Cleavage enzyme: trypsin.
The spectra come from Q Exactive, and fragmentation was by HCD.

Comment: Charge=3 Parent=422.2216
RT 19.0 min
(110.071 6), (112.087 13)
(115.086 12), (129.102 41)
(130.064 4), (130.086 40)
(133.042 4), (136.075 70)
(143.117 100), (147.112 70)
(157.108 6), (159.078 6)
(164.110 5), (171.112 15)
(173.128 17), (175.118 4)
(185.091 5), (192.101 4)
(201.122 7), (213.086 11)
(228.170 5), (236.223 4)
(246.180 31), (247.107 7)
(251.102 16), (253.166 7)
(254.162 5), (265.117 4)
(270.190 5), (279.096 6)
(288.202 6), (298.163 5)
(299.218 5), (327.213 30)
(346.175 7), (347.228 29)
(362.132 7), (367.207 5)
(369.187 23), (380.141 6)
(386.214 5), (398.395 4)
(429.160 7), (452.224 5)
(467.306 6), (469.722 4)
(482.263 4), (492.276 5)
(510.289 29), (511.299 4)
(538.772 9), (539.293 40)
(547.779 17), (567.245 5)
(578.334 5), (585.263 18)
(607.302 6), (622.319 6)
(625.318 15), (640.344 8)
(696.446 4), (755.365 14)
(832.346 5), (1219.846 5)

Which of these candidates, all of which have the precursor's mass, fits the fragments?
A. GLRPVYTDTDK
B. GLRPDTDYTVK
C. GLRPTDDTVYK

B (GLRPDTDYTVK).

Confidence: near certain, 99%
Assigned peaks: 143.117 (a2), 147.112 (y1), 136.075 (immonium Y), 129.102 (y1-H2O), 539.293 (b5), 130.086 (y1-NH3), 246.180 (y2), 327.213 (b3), 510.289 (y4), 347.228 (y3), 369.187 (internal RPD), 547.779 (y9++), 173.128 (internal TV-CO), 251.102 (internal DY-CO), 171.112 (b2), 625.318 (y5), 755.365 (b7), 112.087 (immonium R-NH3), 213.086 (internal PD), 538.772 (y9-H2O++), 640.344 (b6), 201.122 (internal TV), 247.107 (internal YT-H2O), 429.160 (internal PDTD), 362.132 (internal TDY-H2O), 380.141 (internal TDY), 607.302 (y5-H2O), 279.096 (internal DY), 185.091 (internal PD-CO), 164.110 (b3++), 299.218 (a3), 270.190 (internal LR), 492.276 (y4-H2O), 228.170 (y2-H2O), 254.162 (internal RP), 265.117 (internal YT), 511.299 (a5), 469.722 (y8++)